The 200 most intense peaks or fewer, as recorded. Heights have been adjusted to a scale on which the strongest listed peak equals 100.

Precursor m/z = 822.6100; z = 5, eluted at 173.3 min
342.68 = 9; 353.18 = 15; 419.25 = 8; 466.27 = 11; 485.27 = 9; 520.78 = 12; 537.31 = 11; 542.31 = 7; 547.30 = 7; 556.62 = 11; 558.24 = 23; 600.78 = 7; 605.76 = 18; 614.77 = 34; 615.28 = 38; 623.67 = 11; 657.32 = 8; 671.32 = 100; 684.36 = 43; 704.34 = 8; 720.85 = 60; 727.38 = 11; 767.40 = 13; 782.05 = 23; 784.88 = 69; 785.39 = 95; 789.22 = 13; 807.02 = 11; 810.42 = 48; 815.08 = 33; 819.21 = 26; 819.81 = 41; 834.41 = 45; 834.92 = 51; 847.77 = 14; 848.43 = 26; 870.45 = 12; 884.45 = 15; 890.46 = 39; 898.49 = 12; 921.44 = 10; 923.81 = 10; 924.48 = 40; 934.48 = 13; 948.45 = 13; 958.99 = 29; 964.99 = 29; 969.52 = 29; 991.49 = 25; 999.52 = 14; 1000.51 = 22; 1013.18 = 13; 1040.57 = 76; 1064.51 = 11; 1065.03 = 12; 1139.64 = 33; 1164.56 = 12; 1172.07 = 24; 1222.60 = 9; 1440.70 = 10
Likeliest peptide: M(+15.99)MHTRPEESLLVQVVSQMEKETNQQVAALTHQMIR
How sure: low, 50%
Other possibilities: MM(+15.99)HTRPEESLLVQVVSQMEKETNQQVAALTHQMIR - low, 45%
Assigned peaks (best match): {"342.68": "y5(2+)", "419.25": "y3", "485.27": "y8(2+)", "520.78": "y9(2+)", "547.30": "y4", "556.62": "b14(3+)", "558.24": "b9(2+)", "605.76": "b10-18(2+)", "614.77": "b10(2+)", "615.28": "b10(2+) iso1", "671.32": "b11(2+)", "684.36": "y5", "720.85": "b12(2+)", "767.40": "y6-18", "784.88": "b13(2+)", "785.39": "y6", "819.21": "precursor-17(5+)", "834.41": "b14(2+)", "834.92": "b14(2+) iso1", "847.77": "y22(3+)", "870.45": "y15(2+)", "890.46": "y23(3+)", "898.49": "y7", "934.48": "y16(2+)", "969.52": "y8", "991.49": "b17(2+)", "1040.57": "y9", "1139.64": "y10", "1172.07": "y20(2+)", "1440.70": "b12"}

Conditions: organism=Caenorhabditis elegans. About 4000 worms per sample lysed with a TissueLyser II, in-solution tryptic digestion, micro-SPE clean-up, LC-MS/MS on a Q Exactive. Conditions of this sample: material: whole worms; extract: tryptic digest of worm lysate. Digestion of the proteins employed trypsin. The mass spectrometer used for acquisition was Q Exactive.